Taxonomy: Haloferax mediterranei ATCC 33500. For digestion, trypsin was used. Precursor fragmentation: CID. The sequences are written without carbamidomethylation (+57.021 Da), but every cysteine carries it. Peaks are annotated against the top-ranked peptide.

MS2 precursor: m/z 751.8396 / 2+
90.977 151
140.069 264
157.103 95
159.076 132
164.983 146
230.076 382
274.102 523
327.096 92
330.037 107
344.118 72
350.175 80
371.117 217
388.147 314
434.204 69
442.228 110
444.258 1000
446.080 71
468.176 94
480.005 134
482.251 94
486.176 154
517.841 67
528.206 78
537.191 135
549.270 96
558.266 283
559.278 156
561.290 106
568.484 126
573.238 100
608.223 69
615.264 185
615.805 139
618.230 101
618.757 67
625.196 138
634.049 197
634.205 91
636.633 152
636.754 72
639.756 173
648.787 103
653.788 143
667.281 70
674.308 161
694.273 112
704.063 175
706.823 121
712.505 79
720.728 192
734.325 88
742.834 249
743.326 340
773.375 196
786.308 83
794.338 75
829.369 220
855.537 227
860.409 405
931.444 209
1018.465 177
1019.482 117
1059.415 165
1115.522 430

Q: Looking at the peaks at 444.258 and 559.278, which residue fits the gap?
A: Gap: 115.020 | Match: aspartate (D) | Residue mass: 115.027

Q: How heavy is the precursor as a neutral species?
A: Subtract 1.00728 from the m/z and multiply the result by 2: 1501.665 Da.

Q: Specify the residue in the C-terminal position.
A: That is arginine (R).

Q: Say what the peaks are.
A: 159.076 (b2); 230.076 (int DN); 274.102 (b3); 371.117 (b4-NH3); 388.147 (b4); 442.228 (int PSASV); 444.258 (y4); 468.176 (b5-NH3); 549.270 (y11-H2O++); 558.266 (y11++); 559.278 (y5); 674.308 (y6); 742.834 (precursor-H2O++); 743.326 (precursor-NH3++); 773.375 (y7); 829.369 (b9); 860.409 (y8); 931.444 (y9); 1018.465 (y10); 1059.415 (b11); 1115.522 (y11)

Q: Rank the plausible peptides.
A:
1) TGDNPSASVDDPATR, confident

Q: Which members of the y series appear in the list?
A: y4, y5, y6, y7, y8, y9, y10 and y11.

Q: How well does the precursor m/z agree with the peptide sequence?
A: The error is +0.1 ppm relative to the theoretical m/z of 751.8395.

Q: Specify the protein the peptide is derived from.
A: Uncharacterized protein (HFX_1679, I3R575), residues 303 to 317 (shared; other genes: 1).

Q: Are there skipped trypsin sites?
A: Count: 0.